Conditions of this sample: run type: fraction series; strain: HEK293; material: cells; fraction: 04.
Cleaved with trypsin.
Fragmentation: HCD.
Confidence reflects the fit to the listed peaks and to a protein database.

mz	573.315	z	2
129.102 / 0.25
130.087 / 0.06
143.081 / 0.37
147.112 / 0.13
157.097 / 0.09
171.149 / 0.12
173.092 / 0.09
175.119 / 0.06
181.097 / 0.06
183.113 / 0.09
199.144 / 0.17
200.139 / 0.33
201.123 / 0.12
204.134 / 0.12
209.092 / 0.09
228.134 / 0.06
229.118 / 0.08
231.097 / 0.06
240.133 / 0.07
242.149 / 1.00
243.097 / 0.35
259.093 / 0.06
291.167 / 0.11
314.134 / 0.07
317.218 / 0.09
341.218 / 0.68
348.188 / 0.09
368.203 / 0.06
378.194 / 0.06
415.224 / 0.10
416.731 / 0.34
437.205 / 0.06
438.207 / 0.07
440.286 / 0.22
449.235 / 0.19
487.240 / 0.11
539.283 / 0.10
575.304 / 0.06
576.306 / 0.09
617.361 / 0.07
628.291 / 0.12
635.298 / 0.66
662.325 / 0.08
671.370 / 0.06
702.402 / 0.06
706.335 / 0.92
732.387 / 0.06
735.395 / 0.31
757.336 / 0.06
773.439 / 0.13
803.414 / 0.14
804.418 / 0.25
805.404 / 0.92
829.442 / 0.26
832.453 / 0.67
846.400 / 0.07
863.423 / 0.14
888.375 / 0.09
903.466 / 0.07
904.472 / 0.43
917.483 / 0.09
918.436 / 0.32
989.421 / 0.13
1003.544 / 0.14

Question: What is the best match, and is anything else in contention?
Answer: {"(+43.01)-VVVVAGETGSGK": 0.99}

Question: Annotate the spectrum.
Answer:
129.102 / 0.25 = y1-H2O+
130.087 / 0.06 = y1-NH3+
143.081 / 0.37 = b1+
147.112 / 0.13 = y1+
157.097 / 0.09 = ?
171.149 / 0.12 = int(VV-CO)
173.092 / 0.09 = ?
175.119 / 0.06 = ?
181.097 / 0.06 = ?
183.113 / 0.09 = ?
199.144 / 0.17 = int(VV)
200.139 / 0.33 = ?
201.123 / 0.12 = ?
204.134 / 0.12 = y2+
209.092 / 0.09 = ?
228.134 / 0.06 = int(VAG)
229.118 / 0.08 = ?
231.097 / 0.06 = int(ET)
240.133 / 0.07 = ?
242.149 / 1.00 = b2+
243.097 / 0.35 = ?
259.093 / 0.06 = ?
291.167 / 0.11 = y3+
314.134 / 0.07 = ?
317.218 / 0.09 = ?
341.218 / 0.68 = b3+
348.188 / 0.09 = y4+
368.203 / 0.06 = ?
378.194 / 0.06 = ?
415.224 / 0.10 = ?
416.731 / 0.34 = ?
437.205 / 0.06 = ?
438.207 / 0.07 = ?
440.286 / 0.22 = b4+
449.235 / 0.19 = y5+
487.240 / 0.11 = ?
539.283 / 0.10 = ?
575.304 / 0.06 = ?
576.306 / 0.09 = ?
617.361 / 0.07 = ?
628.291 / 0.12 = ?
635.298 / 0.66 = y7+
662.325 / 0.08 = ?
671.370 / 0.06 = ?
702.402 / 0.06 = ?
706.335 / 0.92 = y8+
732.387 / 0.06 = ?
735.395 / 0.31 = ?
757.336 / 0.06 = ?
773.439 / 0.13 = ?
803.414 / 0.14 = ?
804.418 / 0.25 = ?
805.404 / 0.92 = y9+
829.442 / 0.26 = ?
832.453 / 0.67 = ?
846.400 / 0.07 = ?
863.423 / 0.14 = ?
888.375 / 0.09 = ?
903.466 / 0.07 = ?
904.472 / 0.43 = y10+
917.483 / 0.09 = ?
918.436 / 0.32 = ?
989.421 / 0.13 = ?
1003.544 / 0.14 = y11+

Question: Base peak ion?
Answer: m/z 242.149 is assigned as b2+, that is, the first 2 residues (VV), charge 1+.

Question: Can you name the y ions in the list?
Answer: y1, y2, y3, y4, y5, y7, y8, y9, y10 and y11.